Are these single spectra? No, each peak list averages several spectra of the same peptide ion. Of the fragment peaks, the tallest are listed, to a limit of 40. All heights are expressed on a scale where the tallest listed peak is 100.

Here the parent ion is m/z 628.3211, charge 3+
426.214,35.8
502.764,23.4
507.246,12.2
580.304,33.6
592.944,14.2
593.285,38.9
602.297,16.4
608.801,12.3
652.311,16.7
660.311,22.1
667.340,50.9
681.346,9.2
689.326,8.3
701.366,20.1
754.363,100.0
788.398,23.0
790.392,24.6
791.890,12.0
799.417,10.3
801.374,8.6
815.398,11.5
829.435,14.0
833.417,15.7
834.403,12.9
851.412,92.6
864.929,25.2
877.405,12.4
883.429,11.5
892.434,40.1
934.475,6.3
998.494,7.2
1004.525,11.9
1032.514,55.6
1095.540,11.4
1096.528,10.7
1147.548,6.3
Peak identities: y4 at 580.304, y5 at 667.340, y6 at 754.363, y7 at 851.412, y7^2 at 426.214, y8 at 998.494, y9 at 1095.540, y11^2 at 660.311, y13^2 at 790.392, y15^2 at 892.434, b6 at 701.366, b7 at 788.398, b9 at 1032.514, b11^2 at 608.801, b12^2 at 652.311, y7-H2O at 833.417, y7-NH3 at 834.403, y15-H2O^2 at 883.429, a9 at 1004.525, y9 iso1 at 1096.528
Call: VGFFLHSPFPSSEIYR
ID confidence: secure, 99%
Calculated mass: 1881.9414 Da | Matched intensity: 73% | Order not shown by the fragments: G2-F3, F4-L5, E13-R16

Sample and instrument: The sample was obtained from Zea mays. Frag. method: CID.